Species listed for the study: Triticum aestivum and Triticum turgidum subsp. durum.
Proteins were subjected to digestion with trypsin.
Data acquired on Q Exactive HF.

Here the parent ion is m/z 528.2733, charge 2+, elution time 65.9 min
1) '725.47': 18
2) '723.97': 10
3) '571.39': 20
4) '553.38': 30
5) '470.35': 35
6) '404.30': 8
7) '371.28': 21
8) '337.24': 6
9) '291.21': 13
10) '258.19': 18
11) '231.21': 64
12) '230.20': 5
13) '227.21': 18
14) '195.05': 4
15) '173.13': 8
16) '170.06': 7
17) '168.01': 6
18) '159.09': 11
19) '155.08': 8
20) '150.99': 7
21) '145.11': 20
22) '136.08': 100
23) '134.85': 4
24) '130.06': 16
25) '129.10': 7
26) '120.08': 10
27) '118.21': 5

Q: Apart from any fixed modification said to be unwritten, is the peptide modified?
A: Yes; an iTRAQ 4-plex tag on the N-terminus and methylthio (MMTS) blocking on C8.

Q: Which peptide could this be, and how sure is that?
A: [+144.1021]-ILVTPGYC[+45.9877]
Posterior probability: 99%

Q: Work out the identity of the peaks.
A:
* 168.01 = y1 +C[+45.9877]
* 258.19 = b1 +[+144.1021]-I
* 371.28 = b2 +L
* 470.35 = b3 +V
* 571.39 = b4 +T
* 725.47 = b6 +PG
* 553.38 = b4-H2O
* 230.20 = a1
* 155.08 = internal PG
* 136.08 = imm(Y)
* 145.11 = tag ion

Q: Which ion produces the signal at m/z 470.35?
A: The identity of the m/z 470.35 peak is b3: the first 3 residues (ILV), charge 1+.

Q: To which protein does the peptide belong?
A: Alpha-amylase/trypsin inhibitor CM16 (P16159, Triticum aestivum), residues 116 to 123; number of other genes with the same peptide: 3.

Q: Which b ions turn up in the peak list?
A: b1, b2, b3, b4 and b6.